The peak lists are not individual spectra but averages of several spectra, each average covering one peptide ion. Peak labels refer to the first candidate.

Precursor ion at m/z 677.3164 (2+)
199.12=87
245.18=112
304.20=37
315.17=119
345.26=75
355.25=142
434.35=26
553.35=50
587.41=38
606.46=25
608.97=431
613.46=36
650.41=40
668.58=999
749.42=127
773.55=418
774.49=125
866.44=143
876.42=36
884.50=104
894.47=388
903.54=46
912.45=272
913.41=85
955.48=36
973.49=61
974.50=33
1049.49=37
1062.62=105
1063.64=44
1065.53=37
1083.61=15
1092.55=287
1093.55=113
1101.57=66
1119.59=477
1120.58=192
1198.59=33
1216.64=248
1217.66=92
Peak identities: 345.26 y3 +TPK, 773.55 y7, 1062.62 y9 +C[Carbamidomethyl]E, 1119.59 y10 +G, 1216.64 y11 +P, 608.97 y11 2+, 749.42 b7, 912.45 b8 +Y, 587.41 y5-H2O, 884.50 y8-H2O, 1101.57 y10-H2O, 1198.59 y11-H2O, 434.35 b4-H2O, 894.47 b8-H2O, 1092.55 b10-H2O, 553.35 a5, 650.41 a6, 668.58 p-H2O 2+, 774.49 y7 isotope, 913.41 b8 isotope, 1063.64 y9 isotope, 1093.55 b10-H2O isotope, 1120.58 y10 isotope, 1217.66 y11 isotope
Peptide candidates: {"HPGC[Carbamidomethyl]EPAYPTPK": "high"}
Modifications: carbamidomethylation on C4 | Calculated monoisotopic mass: 1352.6183 Da | Share of listed intensity explained: 83% | Bond coverage: 7 of 11

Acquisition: Sample: Zea mays. The experiment used HCD for fragmentation. Fragments were measured at unit resolution, so match them within 0.5 m/z.